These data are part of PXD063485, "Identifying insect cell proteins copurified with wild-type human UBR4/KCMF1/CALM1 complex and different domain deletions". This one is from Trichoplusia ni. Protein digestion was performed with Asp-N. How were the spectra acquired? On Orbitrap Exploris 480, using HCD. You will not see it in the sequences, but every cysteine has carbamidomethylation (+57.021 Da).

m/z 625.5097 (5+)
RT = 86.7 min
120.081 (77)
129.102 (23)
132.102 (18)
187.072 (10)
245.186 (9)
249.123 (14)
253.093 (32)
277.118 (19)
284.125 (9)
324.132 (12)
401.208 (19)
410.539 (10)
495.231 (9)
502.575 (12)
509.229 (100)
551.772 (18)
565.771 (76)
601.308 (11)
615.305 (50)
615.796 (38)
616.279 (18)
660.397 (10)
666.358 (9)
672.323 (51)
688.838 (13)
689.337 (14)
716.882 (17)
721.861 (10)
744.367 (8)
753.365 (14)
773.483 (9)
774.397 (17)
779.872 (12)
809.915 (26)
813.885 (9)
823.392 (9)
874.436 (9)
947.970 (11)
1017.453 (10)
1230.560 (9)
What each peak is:
- y1 +L, 132.102
- y2 +I, 245.186
- y6, 660.397
- y7 +L, 773.483
- y12^2, 666.358
- y13^2 +T, 716.882
- y14^2 +D, 774.397
- y15^2 +A, 809.915
- y16^2 +E, 874.436
- y17^2 +F, 947.970
- b2 +DH, 253.093
- b3 +A, 324.132
- b9, 1017.453
- b9^2, 509.229
- b10^2 +L, 565.771
- b11^2 +V, 615.305
- b11^3, 410.539
- b12^2 +F, 688.838
- b13^2 +E, 753.365
- b13^3, 502.575
- b14-18^2, 779.872
- int. AD, 187.072
- int. FE-28, 249.123
- int. FE, 277.118
- Imm-F, 120.081
- b12^2 iso1, 689.337
Rank 1: DHAEAEARHLVFEADTDADEKLTKGEIL
Confidence in the match: 0.99
Calculated mass: 3122.5156 Da
Bonds covered: 14 of 27
Protein match: Reticulocalbin-3 (LOC113508566, A0A7E5X2Q6)
Position in protein: 271-298
Measured neutral mass: 3122.512 Da